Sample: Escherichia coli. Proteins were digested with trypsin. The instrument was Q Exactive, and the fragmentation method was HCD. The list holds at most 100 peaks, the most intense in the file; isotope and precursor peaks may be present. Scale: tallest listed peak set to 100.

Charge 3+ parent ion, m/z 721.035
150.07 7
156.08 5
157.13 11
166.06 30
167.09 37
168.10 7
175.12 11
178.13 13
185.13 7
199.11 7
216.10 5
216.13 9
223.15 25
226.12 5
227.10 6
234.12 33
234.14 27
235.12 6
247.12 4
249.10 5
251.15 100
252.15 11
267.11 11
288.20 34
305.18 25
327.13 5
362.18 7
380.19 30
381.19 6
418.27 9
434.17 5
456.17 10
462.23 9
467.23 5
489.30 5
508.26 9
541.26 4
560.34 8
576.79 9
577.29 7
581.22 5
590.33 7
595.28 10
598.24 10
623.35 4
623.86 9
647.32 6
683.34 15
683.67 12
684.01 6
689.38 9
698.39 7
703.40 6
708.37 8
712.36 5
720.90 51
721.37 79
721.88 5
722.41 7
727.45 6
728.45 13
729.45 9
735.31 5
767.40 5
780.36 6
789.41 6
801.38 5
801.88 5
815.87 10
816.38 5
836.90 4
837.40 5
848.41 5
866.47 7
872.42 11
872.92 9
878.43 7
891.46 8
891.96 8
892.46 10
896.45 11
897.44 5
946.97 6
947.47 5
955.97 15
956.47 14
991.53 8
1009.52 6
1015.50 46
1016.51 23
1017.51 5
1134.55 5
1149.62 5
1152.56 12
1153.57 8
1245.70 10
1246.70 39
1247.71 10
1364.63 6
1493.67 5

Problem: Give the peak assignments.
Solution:
157.13,internal AL-CO
185.13,internal AL
199.11,internal PE-CO
216.10,internal SGA
216.13,y2-H2O+
223.15,a2+
227.10,internal PE
234.14,y2+
235.12,internal HP
249.10,internal HE-H2O
251.15,b2+
252.15,b2+ isotope
267.11,internal HE
305.18,y3+
362.18,b3-H2O+
380.19,b3+
381.19,b3+ isotope
418.27,y4+
456.17,internal PEND
467.23,b4+
489.30,y5+
508.26,y10++
560.34,y6+
576.79,y11++
577.29,y11++ isotope
595.28,b6+
598.24,internal PENDAA
683.34,y20+++
683.67,y20+++ isotope
684.01,y20+++ 2nd isotope
708.37,b7+
789.41,y8+
801.38,b15++
801.88,b15++ isotope
836.90,b16++
837.40,b16++ isotope
872.42,b17++
872.92,b17++ isotope
891.46,y18++
891.96,y18++ isotope
892.46,b9-H2O+
946.97,y19-H2O++
947.47,y19-H2O++ isotope
955.97,y19++
956.47,y19++ isotope
991.53,b10-H2O+
1009.52,b10+
1015.50,y10+
1016.51,y10+ isotope
1017.51,y10+ 2nd isotope
1134.55,y11-H2O+
1152.56,y11+
1153.57,y11+ isotope

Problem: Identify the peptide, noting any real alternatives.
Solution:
- LHESGALTTVHPENDAAIASK (confidence 0.99)